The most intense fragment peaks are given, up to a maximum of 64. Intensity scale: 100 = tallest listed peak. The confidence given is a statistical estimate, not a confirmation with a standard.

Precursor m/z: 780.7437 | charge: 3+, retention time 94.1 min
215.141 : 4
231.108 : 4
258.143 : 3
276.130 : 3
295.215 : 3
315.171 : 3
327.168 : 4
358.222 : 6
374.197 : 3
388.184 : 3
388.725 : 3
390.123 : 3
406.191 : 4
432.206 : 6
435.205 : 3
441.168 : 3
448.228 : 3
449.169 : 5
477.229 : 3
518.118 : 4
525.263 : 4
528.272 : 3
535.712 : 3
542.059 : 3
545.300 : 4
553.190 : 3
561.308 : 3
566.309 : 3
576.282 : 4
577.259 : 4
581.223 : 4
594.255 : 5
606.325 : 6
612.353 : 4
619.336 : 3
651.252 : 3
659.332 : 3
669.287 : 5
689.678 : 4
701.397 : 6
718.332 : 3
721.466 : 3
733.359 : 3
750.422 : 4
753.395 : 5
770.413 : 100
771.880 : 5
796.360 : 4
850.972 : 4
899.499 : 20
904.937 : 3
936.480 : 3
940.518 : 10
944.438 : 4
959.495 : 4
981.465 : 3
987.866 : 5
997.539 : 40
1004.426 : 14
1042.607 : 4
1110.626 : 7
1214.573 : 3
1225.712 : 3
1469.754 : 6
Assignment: TYVYNYEALLLGGLPQEGLAR
ID confidence: 90%
Mods: none
Chemical formula: C108H166N26O32
Calculated monoisotopic mass: 2339.2161 Da
Precursor error: -2.9 ppm
Explained intensity: 47%
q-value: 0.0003
Neutral mass: 2339.209 Da
Stretches of unproven order: T1-A8, G13-L14, P15-Q16, E17-R21
Identified fragments:
215.141 : 4 <none>
231.108 : 4 <none>
258.143 : 3 <none>
276.130 : 3 <none>
295.215 : 3 <none>
315.171 : 3 <none>
327.168 : 4 <none>
358.222 : 6 <none>
374.197 : 3 <none>
388.184 : 3 <none>
388.725 : 3 <none>
390.123 : 3 <none>
406.191 : 4 <none>
432.206 : 6 <none>
435.205 : 3 <none>
441.168 : 3 <none>
448.228 : 3 <none>
449.169 : 5 <none>
477.229 : 3 <none>
518.118 : 4 <none>
525.263 : 4 <PQEGL internal>
528.272 : 3 <y5-NH3+>
535.712 : 3 <none>
542.059 : 3 <none>
545.300 : 4 <y5+>
553.190 : 3 <none>
561.308 : 3 <none>
566.309 : 3 <none>
576.282 : 4 <none>
577.259 : 4 <none>
581.223 : 4 <none>
594.255 : 5 <none>
606.325 : 6 <none>
612.353 : 4 <y12++>
619.336 : 3 <none>
651.252 : 3 <none>
659.332 : 3 <none>
669.287 : 5 <none>
689.678 : 4 <none>
701.397 : 6 <none>
718.332 : 3 <none>
721.466 : 3 <none>
733.359 : 3 <none>
750.422 : 4 <none>
753.395 : 5 <y7-NH3+>
770.413 : 100 <y7+>
771.880 : 5 <none>
796.360 : 4 <none>
850.972 : 4 <none>
899.499 : 20 <none>
904.937 : 3 <none>
936.480 : 3 <none>
940.518 : 10 <y9+>
944.438 : 4 <none>
959.495 : 4 <none>
981.465 : 3 <none>
987.866 : 5 <none>
997.539 : 40 <y10+>
1004.426 : 14 <b8+>
1042.607 : 4 <none>
1110.626 : 7 <y11+>
1214.573 : 3 <none>
1225.712 : 3 <none>
1469.754 : 6 <none>

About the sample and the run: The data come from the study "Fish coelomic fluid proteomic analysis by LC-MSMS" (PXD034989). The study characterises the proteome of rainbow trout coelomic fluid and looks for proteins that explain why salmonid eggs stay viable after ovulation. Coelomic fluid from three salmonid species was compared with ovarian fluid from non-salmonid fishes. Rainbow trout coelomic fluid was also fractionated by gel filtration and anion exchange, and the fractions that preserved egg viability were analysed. Protease for the digest: trypsin. Instrument = timsTOF Pro.